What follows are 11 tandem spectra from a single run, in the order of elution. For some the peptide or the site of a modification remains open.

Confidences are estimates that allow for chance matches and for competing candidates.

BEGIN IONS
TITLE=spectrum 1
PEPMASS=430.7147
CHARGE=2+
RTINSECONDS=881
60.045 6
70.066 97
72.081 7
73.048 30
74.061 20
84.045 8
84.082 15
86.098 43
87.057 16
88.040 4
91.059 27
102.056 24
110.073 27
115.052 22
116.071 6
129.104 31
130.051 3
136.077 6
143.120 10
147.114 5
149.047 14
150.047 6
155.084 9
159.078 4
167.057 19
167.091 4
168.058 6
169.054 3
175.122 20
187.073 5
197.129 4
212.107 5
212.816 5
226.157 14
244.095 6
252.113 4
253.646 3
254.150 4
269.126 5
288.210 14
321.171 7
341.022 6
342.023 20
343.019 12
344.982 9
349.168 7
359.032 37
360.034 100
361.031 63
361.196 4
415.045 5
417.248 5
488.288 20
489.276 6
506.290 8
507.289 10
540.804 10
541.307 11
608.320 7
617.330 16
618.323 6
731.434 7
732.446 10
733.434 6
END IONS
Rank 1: GGEEAEIR
Estimated confidence: moderate
Close rivals: none close
Identified fragments: Imm-L/I at 86.098 | Imm-E at 102.056 | b2+ at 115.052 | y1+ at 175.122 | y4+ at 488.288 | a2+ at 87.057 | y5+ at 617.330 | y2+ at 288.210 | Imm-E-H2O at 84.045 | b3+ at 244.095 | y3+ at 417.248

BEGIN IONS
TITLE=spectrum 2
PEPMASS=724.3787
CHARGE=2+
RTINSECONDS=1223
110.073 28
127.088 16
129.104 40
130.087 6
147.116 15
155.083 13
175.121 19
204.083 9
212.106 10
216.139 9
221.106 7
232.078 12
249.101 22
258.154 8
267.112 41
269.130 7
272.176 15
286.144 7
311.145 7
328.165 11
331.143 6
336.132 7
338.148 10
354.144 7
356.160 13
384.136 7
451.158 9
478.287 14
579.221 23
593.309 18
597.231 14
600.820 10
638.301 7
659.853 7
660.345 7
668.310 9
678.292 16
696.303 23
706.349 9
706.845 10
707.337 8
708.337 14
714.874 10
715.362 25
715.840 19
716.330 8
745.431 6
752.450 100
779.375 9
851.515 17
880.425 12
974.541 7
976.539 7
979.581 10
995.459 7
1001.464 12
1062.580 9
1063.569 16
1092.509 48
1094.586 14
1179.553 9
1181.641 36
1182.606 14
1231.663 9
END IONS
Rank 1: EHSDQVPVGNIPR
Estimated confidence: very high
Close rivals: none close
Precursor mass error: +14.7 ppm
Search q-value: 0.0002
From protein: DNA replication licensing factor MCM7 (MCM7, P33993)
Location: 239-251
Identified fragments: y7+ at 752.450 | b2+ at 267.112 | y11+ at 1181.641 | Imm-H at 110.073 | p-H2O++ at 715.362 | b5-H2O+ at 579.221 | b6+ at 696.303 | b2-H2O+ at 249.101 | y1+ at 175.121 | y8+ at 851.515 | b6-H2O+ at 678.292 | y2+ at 272.176 | b5+ at 597.231 | y9+ at 979.581 | b4-H2O+ at 451.158 | a6+ at 668.310 | b3+ at 354.144 | y12++ at 659.853 | b3-H2O+ at 336.132

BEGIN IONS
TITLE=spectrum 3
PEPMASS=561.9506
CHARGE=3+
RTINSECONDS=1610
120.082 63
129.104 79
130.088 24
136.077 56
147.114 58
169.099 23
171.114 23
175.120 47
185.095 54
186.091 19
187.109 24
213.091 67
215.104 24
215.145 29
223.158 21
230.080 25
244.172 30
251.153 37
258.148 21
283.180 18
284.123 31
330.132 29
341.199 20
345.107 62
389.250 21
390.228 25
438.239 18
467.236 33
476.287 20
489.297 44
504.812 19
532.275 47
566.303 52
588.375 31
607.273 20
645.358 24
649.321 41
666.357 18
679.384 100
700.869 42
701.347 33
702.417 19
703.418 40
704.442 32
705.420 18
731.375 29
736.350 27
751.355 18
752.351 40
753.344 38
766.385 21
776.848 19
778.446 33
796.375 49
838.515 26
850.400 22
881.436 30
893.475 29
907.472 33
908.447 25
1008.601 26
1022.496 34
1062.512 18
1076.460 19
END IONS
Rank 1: DPAPLQHQMDIYQK
Estimated confidence: high
Close rivals: none close
Precursor mass error: +12.7 ppm
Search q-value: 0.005
From protein: Transketolase (TKT, P29401)
Location: 191-204
Identified fragments: y1-H2O+ at 129.104 | b2+ at 213.091 | y1+ at 147.114 | Imm-Y at 136.077 | a2+ at 185.095 | y11++ at 700.869 | y5-NH3+ at 649.321 | b3+ at 284.123 | y1-NH3+ at 130.088 | y2-NH3+ at 258.148 | y8+ at 1062.512 | y5+ at 666.357 | y3+ at 438.239

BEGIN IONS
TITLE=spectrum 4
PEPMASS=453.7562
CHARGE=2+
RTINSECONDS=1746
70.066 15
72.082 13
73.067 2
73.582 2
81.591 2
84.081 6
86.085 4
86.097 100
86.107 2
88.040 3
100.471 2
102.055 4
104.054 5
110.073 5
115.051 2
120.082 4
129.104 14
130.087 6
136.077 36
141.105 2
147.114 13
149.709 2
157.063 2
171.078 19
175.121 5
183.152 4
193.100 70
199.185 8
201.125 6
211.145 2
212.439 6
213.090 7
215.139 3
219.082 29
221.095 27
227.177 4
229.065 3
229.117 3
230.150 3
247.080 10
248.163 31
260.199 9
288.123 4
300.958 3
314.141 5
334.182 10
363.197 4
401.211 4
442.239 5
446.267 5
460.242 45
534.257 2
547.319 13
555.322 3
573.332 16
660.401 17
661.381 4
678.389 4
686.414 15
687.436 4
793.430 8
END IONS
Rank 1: GYLLPDTK
Estimated confidence: very high
Close rivals: none close
Precursor mass error: +13.2 ppm
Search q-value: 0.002
From protein: Endoplasmin (HSP90B1, P14625)
Location: 726-733
Identified fragments: Imm-L/I at 86.097 | a2+ at 193.100 | y4+ at 460.242 | Imm-Y at 136.077 | y2+ at 248.163 | b2+ at 221.095 | y5+ at 573.332 | y6+ at 686.414 | Imm-P at 70.066 | y1-H2O+ at 129.104 | y1+ at 147.114 | b3+ at 334.182 | int. PD at 213.090 | Imm-K-NH3 at 84.081 | y1-NH3+ at 130.087 | y4-H2O+ at 442.239 | int. LL at 227.177 | int. LP-CO at 183.152 | y3+ at 363.197 | y2-H2O+ at 230.150 | Imm-D at 88.040 | y5-H2O+ at 555.322 | int. LP at 211.145

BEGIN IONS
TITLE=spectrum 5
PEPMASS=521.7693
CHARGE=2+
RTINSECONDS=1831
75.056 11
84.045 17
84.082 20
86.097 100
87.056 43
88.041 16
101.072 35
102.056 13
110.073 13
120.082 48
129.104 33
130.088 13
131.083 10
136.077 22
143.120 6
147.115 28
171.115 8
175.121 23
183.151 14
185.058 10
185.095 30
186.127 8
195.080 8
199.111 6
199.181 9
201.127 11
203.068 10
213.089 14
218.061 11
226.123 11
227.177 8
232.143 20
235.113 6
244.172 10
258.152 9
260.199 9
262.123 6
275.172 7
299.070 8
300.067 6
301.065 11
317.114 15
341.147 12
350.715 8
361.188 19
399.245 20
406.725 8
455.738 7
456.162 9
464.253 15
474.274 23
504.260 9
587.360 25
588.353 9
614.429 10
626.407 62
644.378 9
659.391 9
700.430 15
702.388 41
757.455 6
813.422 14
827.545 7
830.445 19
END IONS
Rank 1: DPQDLLEGR
Estimated confidence: very high
Close rivals: none close
Precursor mass error: +14.3 ppm
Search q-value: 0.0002
From protein: Syndecan-4 (SDC4, P31431)
Location: 28-36
Identified fragments: Imm-L/I at 86.097 | y6+ at 702.388 | Imm-Q at 101.072 | a2+ at 185.095 | y5+ at 587.360 | y4+ at 474.274 | y1+ at 175.121 | y2+ at 232.143 | y3+ at 361.188 | y7+ at 830.445 | Imm-E-H2O at 84.045 | a1+ at 88.041 | y8++ at 464.253 | b2+ at 213.089 | y7-NH3+ at 813.422 | Imm-E at 102.056 | b3+ at 341.147 | b2-H2O+ at 195.080 | y7-H2O++ at 406.725 | y8-NH3++ at 455.738

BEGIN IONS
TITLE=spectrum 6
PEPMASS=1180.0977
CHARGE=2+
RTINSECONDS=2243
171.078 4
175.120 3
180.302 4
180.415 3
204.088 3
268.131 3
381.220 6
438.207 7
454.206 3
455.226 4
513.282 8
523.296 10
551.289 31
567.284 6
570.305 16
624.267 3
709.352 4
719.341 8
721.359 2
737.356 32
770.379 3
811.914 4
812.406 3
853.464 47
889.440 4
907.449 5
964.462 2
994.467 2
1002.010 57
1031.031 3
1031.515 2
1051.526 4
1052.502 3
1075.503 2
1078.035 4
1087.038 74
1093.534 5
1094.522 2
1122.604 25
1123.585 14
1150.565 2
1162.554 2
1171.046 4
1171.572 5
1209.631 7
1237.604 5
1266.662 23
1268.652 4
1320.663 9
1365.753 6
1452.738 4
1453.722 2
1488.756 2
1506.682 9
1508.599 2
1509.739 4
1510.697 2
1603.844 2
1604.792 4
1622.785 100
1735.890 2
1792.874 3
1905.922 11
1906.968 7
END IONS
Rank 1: GEP(ox)GPP(ox)GLP(ox)GSVGSP(ox)GVP(ox)GIGPP(ox)GAR
Estimated confidence: moderate
Close rivals: none close
Identified fragments: y18+ at 1622.785 | y24++ at 1087.038 | y22++ at 1002.010 | y9+ at 853.464 | b8+ at 737.356 | int. P(ox)GPP(ox)GL at 551.289 | y12+ at 1122.604 | y14+ at 1266.662 | y6+ at 570.305 | b17+ at 1506.682 | y5+ at 513.282 | b8-H2O+ at 719.341 | y13+ at 1209.631 | p-NH3++ at 1171.572 | b12+ at 1093.534 | int. P(ox)G at 171.078 | y18-H2O+ at 1604.792 | y17+ at 1509.739 | y16+ at 1452.738 | y18++ at 811.914 | y24-H2O++ at 1078.035 | a8+ at 709.352 | int. P(ox)GP at 268.131 | y1+ at 175.120 | b7+ at 624.267 | b13+ at 1150.565 | y19+ at 1735.890 | b12-H2O+ at 1075.503 | b11+ at 994.467

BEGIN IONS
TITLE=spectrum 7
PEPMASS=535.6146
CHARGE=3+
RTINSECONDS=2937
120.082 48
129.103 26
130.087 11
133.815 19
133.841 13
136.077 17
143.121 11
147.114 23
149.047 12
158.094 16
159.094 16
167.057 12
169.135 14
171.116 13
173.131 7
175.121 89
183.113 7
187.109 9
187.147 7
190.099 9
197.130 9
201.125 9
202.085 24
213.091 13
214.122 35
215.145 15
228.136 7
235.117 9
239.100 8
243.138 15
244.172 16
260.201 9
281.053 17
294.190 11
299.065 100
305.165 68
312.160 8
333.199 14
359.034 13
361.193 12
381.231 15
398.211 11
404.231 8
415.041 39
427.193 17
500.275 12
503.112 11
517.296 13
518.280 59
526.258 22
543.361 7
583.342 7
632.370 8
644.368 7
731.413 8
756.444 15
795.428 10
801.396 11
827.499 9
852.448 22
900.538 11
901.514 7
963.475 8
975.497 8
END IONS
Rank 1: VPDVDVQGPDWHLK
Estimated confidence: high
Close rivals: none close
Precursor mass error: +14.0 ppm
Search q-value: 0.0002
From protein: Neuroblast differentiation-associated protein AHNAK (AHNAK, Q09666)
Identified fragments: y1-H2O+ at 129.103 | y1+ at 147.114 | b5+ at 526.258 | y7+ at 852.448 | Imm-W at 159.094 | a2+ at 169.135 | y1-NH3+ at 130.087 | y6++ at 398.211 | y6+ at 795.428 | b2+ at 197.130 | y2+ at 260.201 | b3+ at 312.160 | y8-NH3+ at 963.475 | y4+ at 583.342

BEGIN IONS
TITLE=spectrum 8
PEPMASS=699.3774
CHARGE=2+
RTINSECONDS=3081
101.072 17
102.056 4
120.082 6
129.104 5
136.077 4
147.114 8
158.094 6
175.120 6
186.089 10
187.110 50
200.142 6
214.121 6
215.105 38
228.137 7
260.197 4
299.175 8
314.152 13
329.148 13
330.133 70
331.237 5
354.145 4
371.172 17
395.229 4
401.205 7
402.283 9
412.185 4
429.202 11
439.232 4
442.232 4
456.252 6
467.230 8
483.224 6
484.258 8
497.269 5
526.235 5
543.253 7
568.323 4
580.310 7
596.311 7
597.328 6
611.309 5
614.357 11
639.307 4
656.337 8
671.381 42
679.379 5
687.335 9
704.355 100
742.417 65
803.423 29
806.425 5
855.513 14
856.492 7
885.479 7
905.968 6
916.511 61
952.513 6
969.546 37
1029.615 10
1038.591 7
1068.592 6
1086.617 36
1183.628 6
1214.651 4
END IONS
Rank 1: DVDVNIAGPDAALK
Estimated confidence: very high
Close rivals: none close
Precursor mass error: +14.6 ppm
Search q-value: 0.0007
From protein: Neuroblast differentiation-associated protein AHNAK (AHNAK, Q09666)
Location: 5059-5072
Identified fragments: b3+ at 330.133 | y8+ at 742.417 | a2+ at 187.110 | y7+ at 671.381 | b2+ at 215.105 | y10+ at 969.546 | int. DVN at 329.148 | y6+ at 614.357 | b4+ at 429.202 | int. NIA at 299.175 | b6+ at 656.337 | y1+ at 147.114 | int. NI at 228.137 | a4+ at 401.205 | y6-NH3+ at 597.328 | y10-NH3+ at 952.513 | int. NI-CO at 200.142 | int. VN at 214.121 | y1-H2O+ at 129.104 | y3+ at 331.237 | y2+ at 260.197 | b6-NH3+ at 639.307 | int. DVNI at 442.232

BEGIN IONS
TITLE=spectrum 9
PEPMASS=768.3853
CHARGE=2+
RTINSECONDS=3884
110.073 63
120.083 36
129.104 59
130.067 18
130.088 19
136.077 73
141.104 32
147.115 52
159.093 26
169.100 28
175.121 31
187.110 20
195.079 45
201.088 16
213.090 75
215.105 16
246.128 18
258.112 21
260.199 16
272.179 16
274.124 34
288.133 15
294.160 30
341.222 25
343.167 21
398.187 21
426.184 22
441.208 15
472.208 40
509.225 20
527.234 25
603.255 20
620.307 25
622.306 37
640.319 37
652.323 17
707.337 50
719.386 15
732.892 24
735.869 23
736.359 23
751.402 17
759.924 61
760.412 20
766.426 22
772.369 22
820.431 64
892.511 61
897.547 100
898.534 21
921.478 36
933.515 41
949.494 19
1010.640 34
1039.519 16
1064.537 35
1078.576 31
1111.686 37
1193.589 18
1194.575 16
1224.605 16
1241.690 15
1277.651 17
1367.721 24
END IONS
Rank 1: DVQEMILSSATADR
Estimated confidence: very high
Close rivals: none close
Precursor mass error: +17.1 ppm
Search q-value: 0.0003
From protein: Stalled ribosome sensor GCN1 (GCN1, Q92616)
Location: 2508-2521
Identified fragments: y8+ at 820.431 | y7+ at 707.337 | y9+ at 933.515 | b4+ at 472.208 | y10+ at 1064.537 | y1+ at 175.121 | y6+ at 620.307 | b3+ at 343.167 | a2+ at 187.110 | b5+ at 603.255 | y11+ at 1193.589 | y12-H2O++ at 652.323 | b2+ at 215.105

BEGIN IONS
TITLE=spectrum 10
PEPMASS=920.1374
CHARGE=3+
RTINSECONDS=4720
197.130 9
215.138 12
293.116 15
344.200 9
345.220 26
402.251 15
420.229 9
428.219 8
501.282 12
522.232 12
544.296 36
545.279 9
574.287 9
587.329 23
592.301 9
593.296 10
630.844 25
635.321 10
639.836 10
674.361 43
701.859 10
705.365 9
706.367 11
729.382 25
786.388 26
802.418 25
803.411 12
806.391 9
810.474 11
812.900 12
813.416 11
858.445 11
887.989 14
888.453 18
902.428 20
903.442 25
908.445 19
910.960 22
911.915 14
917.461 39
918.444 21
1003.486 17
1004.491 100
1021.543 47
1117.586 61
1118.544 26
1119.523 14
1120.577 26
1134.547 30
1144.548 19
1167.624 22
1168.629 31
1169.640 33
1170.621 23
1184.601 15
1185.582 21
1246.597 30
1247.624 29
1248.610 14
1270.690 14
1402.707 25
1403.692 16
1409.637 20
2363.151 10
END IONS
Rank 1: EEIHK(carb)DLLVTGAYEISDQSGGAGGLR
Estimated confidence: very low
Close rivals: (carb)-EEIHKDLLVTGAYEISDQSGGAGGLR (very low)
Identified fragments, taking the likeliest candidate: y11+ at 1004.491 | b8+ at 1021.543 | y8+ at 674.361 | y10+ at 917.461 | b21-H2O++ at 1134.547 | y13+ at 1246.597 | b9+ at 1120.577 | y3+ at 345.220 | b11-H2O++ at 630.844 | y9+ at 802.418 | y7+ at 587.329 | y23-NH3++ at 1185.582 | b7+ at 908.445 | y4+ at 402.251 | b14-NH3++ at 812.900 | b11++ at 639.836

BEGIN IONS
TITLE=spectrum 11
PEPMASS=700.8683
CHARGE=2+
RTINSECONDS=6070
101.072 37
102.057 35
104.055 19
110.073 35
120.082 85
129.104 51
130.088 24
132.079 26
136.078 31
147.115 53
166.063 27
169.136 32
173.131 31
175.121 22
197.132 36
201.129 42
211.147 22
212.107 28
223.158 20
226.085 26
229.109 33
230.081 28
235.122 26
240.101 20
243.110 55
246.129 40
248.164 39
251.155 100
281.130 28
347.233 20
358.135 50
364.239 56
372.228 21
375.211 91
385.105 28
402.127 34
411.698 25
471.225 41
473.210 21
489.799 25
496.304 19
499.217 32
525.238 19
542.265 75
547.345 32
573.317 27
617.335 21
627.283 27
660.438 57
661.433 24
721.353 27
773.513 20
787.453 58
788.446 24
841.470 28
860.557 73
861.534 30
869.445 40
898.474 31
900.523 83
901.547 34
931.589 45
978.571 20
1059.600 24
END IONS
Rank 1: DNN(deam)GVIGLLEPMK
Estimated confidence: moderate
Close rivals: DN(deam)NGVIGLLEPMK (very low)
From protein: Regulator of chromosome condensation (RCC1, P18754)
Location: 148-160
Identified fragments, taking the likeliest candidate: y3+ at 375.211 | y8+ at 900.523 | y7+ at 787.453 | y1+ at 147.115 | y1-H2O+ at 129.104 | Imm-E at 102.057 | b4+ at 402.127 | b4-NH3+ at 385.105 | b2+ at 230.081 | y1-NH3+ at 130.088 | y5+ at 617.335 | Imm-M at 104.055

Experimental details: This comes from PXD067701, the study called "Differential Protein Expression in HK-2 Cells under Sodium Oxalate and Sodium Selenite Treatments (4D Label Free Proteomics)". This one is from Homo sapiens. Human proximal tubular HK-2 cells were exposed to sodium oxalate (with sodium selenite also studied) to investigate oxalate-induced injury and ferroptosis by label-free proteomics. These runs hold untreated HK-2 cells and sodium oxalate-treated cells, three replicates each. Sample details: strain: HK-2; material: cells; treatment: sodium oxalate. The digesting enzyme was trypsin. The peptide ions were fragmented by HCD; the mass spectrometer was Q Exactive.